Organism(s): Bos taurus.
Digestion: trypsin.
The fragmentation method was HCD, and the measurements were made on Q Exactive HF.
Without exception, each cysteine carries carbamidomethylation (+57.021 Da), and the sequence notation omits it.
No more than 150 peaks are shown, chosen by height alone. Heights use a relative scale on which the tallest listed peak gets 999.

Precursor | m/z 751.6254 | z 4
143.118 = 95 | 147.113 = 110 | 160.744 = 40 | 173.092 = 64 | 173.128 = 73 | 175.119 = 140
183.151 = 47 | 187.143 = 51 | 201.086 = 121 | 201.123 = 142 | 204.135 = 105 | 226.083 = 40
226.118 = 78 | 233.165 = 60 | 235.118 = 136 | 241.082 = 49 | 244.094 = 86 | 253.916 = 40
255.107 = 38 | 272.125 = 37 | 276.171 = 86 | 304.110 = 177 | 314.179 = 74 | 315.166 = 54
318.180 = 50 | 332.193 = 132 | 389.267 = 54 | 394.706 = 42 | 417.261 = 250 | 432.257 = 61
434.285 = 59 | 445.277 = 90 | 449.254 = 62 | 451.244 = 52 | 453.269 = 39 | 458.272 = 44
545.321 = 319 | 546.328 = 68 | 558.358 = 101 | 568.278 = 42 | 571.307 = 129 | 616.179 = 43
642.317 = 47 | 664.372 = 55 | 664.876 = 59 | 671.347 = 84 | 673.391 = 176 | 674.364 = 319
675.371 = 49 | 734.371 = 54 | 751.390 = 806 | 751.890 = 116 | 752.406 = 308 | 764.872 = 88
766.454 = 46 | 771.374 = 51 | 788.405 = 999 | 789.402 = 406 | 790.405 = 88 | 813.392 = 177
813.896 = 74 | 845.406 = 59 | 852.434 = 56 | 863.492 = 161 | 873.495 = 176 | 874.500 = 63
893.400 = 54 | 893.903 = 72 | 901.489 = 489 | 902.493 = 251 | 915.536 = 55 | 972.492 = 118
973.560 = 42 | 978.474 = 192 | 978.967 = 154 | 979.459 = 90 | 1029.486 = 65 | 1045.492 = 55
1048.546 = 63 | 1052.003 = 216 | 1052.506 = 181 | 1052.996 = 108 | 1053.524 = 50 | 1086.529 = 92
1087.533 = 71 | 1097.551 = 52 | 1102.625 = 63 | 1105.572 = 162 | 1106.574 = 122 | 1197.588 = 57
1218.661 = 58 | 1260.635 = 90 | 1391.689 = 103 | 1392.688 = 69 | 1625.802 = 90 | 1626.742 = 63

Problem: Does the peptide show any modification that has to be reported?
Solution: The answer is no.

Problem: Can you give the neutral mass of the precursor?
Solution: Using (m/z − 1.00728) × 4, the mass is 3002.472 Da.

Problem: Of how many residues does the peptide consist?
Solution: Its length is 25 residues.

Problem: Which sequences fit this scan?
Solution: RFIQENIFGICPHMTEDNKDLLQGK, probability 99%

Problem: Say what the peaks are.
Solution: 147.113 y1, 204.135 y2, 226.083 internal EN-H2O, 235.118 internal PH, 244.094 internal EN, 315.166 y3-NH3, 318.180 internal IFG, 332.193 y3, 389.267 a3, 394.706 b6^2, 417.261 b3, 445.277 y4, 449.254 y8-H2O^2, 451.244 b7^2, 458.272 y8^2, 545.321 b4, 546.328 b4+i, 558.358 y5, 571.307 y10-H2O^2, 673.391 y6, 674.364 b5, 675.371 b5+i, 764.872 y13^2, 771.374 b6-NH3, 788.405 b6, 789.402 b6+i, 790.405 b6+2i, 813.392 y14^2, 813.896 y14^2+i, 873.495 a7, 874.500 a7+i, 893.400 y15^2, 893.903 y15^2+i, 901.489 b7, 902.493 b7+i, 915.536 y8, 978.474 y17^2, 1048.546 b8, 1052.003 y18^2, 1052.506 y18^2+i, 1105.572 b9, 1106.574 b9+i, 1218.661 b10, 1260.635 y11, 1391.689 y12, 1392.688 y12+i, 1625.802 y14
Likely also present: AEAGSGGPGFTFTFR, 2+, precursor 751.36. Ions: 175.119 y1, 201.086 b2, 272.125 b3, 671.347 y5, 972.492 y8, 1086.529 y10